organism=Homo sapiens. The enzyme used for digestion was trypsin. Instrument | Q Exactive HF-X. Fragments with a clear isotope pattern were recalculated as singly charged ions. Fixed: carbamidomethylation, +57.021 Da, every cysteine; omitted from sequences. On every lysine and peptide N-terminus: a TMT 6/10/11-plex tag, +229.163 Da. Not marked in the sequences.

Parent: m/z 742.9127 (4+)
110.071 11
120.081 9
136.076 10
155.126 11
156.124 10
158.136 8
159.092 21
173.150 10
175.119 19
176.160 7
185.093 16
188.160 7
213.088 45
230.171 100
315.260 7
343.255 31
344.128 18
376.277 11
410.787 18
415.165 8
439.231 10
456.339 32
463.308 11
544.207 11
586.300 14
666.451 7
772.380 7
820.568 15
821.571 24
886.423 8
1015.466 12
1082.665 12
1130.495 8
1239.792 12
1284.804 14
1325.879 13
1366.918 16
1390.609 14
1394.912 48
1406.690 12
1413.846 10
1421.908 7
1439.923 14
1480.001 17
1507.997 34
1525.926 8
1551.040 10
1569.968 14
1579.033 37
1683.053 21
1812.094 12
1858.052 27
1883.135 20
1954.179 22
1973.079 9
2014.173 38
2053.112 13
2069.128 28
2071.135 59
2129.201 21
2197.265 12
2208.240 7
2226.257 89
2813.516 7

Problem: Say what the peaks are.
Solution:
110.071 → imm(H)
120.081 → imm(F)
136.076 → imm(Y)
159.092 → imm(W)
175.119 → y1+
230.171 → cleaved tag
315.260 → a1+
343.255 → b1+
439.231 → y3+
586.300 → y4+
772.380 → y5+
886.423 → y6+
1015.466 → y7+
1130.495 → y8+
1366.918 → a6+
1390.609 → y10+
1394.912 → b6+
1480.001 → a7+
1507.997 → b7+
1551.040 → a8+
1579.033 → b8+
1954.179 → b11+
2197.265 → b13+

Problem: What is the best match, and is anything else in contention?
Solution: LAKHKELAPYDENWFYTR - 0.99